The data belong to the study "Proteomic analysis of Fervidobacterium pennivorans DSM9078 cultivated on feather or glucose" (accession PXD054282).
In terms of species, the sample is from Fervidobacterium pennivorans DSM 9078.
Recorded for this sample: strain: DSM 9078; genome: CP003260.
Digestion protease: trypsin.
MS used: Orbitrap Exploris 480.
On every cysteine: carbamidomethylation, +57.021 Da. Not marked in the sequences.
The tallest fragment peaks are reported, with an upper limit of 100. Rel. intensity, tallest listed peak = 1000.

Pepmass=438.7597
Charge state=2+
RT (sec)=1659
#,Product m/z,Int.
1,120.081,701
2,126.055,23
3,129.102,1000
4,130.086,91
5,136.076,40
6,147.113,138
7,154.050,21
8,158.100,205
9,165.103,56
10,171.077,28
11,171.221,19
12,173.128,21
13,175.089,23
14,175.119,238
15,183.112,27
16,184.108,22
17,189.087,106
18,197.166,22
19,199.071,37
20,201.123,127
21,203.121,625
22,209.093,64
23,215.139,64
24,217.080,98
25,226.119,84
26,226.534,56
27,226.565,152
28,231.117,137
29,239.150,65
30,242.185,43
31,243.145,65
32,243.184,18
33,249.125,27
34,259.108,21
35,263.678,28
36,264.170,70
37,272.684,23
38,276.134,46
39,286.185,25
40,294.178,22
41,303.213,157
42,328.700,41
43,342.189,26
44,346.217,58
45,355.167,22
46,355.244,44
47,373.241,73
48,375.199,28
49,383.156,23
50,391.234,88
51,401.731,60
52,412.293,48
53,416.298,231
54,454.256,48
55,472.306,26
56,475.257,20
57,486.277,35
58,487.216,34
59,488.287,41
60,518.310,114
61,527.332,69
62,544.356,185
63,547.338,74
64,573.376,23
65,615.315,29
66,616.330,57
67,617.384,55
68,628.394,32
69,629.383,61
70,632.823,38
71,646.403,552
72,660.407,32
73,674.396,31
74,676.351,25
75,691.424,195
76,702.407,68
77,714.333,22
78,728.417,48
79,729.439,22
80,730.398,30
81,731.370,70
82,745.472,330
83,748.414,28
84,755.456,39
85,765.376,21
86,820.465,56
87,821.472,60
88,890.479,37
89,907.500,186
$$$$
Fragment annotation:
ion	m/z
y1	147.11
y2	294.18
y3	391.23
y4	547.34
y5	646.40
y6	745.47
y6 2+	373.24
b2	231.12
b6	730.40
y1-H2O	129.10
y1-NH3	130.09
y5-NH3	629.38
a2	203.12
a6	702.41
int(VVR)	355.24
Imm-F	120.08
Proposed sequence: MVVRPFK
Match probability: 0.99
PTMs: none; Monoisotopic mass: 875.5051 Da; Intensity explained: 48%; Protein match: DUF1015 domain-containing protein (Ferpe_0324, H9UAC2); Location: 1-7; Order taken from the database: none